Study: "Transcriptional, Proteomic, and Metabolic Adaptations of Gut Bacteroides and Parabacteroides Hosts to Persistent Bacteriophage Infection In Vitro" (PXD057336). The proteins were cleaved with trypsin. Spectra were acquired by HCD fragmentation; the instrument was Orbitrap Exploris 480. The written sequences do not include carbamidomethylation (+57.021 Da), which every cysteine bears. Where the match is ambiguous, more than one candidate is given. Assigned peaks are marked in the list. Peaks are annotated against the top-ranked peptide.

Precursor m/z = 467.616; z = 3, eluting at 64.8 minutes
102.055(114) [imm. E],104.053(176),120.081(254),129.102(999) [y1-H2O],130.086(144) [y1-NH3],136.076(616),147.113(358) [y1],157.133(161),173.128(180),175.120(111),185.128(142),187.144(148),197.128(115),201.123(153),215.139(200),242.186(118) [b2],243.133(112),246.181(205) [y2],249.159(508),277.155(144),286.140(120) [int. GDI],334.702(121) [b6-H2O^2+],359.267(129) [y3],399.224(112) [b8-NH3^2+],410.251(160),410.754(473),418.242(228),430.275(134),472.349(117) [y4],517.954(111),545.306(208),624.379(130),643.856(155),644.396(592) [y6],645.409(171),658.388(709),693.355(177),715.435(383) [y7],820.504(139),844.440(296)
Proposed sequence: LKIETTAGDIIVK
P(correct): 0.99
Molecular formula: C63H113N15O20
Theoretical neutral mass: 1399.8286 Da
Intensity explained: 37%
Bond coverage: 7 of 12
Precursor neutral mass: 1399.826 Da